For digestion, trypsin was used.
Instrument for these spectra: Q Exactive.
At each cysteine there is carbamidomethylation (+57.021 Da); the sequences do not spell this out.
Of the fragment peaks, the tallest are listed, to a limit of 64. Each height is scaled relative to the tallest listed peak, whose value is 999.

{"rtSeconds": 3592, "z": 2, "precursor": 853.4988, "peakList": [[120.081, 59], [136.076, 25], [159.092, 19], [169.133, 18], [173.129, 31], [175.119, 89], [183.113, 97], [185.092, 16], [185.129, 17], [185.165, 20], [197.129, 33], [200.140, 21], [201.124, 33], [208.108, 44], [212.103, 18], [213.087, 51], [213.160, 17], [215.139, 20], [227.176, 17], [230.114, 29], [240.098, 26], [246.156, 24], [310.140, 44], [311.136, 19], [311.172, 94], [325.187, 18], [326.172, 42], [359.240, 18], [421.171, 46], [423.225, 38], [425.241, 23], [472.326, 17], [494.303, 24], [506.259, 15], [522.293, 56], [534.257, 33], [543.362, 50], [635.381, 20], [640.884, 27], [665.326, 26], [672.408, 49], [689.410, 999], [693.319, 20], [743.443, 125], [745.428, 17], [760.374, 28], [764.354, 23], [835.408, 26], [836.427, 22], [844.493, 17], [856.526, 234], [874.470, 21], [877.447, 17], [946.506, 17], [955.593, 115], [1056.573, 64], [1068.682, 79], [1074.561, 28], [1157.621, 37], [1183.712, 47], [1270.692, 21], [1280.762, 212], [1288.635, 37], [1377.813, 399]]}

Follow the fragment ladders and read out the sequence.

The neutral mass is 1704.983 Da for the 2+ precursor at m/z 853.4988.

Beginning at water plus a proton (19.018), read the y ions from the C-terminus:
y1 175.119: +156.101 = R
y2 246.156: +71.037 = A
y3 359.240: +113.084 = L/I
y4 472.326: +113.086 = L/I
y5 543.362: +71.036 = A
y6 672.408: +129.046 = E
y7 743.443: +71.035 = A
y8 856.526: +113.083 = L/I
y9 955.593: +99.067 = V
y10 1068.682: +113.089 = L/I
y11 1183.712: +115.030 = D
y12 1280.762: +97.050 = P
y13 1377.813: +97.051 = P
Remainder from the last y ion to MH+: 328.18 = a gap that this step does not resolve

Reading, N- to C-terminus: {328.18}PPDLVLAEALLAR (unresolved stretches are given as masses). L stands for leucine or isoleucine, which have the same mass.

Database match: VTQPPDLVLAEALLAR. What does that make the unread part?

- VTQ: calculated 328.175, observed 328.18
The whole peptide comes to 1704.977 Da, against 1704.983 measured.

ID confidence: confident
Peak annotations: a2 = 173.129; y1 = 175.119; b2-H2O = 183.113; int(PD-CO) = 185.092; int(LA) = 185.129; int(LV-CO) = 185.165; b2 = 201.124; int(TQ-H2O) = 212.103; int(PD) = 213.087; int(LV) = 213.160; int(LL) = 227.176; int(TQ) = 230.114; y2 = 246.156; int(PPD) = 310.140; b3-H2O = 311.172; int(PDL) = 326.172; y3 = 359.240; int(PPDL) = 423.225; int(PDLV) = 425.241; y4 = 472.326; b5-NH3 = 506.259; int(PPDLV) = 522.293; y5 = 543.362; int(PPDLVL) = 635.381; y12++ = 640.884; y6 = 672.408; y13++ = 689.410; y7 = 743.443; parent-H2O++ = 844.493; y8 = 856.526; y9 = 955.593; y10 = 1068.682; y11 = 1183.712; y12 = 1280.762; y13 = 1377.813
Another precursor seems to contribute: DLADHLPAIGALTITPDVVTEAVAR, charge 3, m/z 853.46; its peaks: b6 = 665.326; b9 = 946.506; y10 = 1056.573; b11 = 1074.561; y11 = 1157.621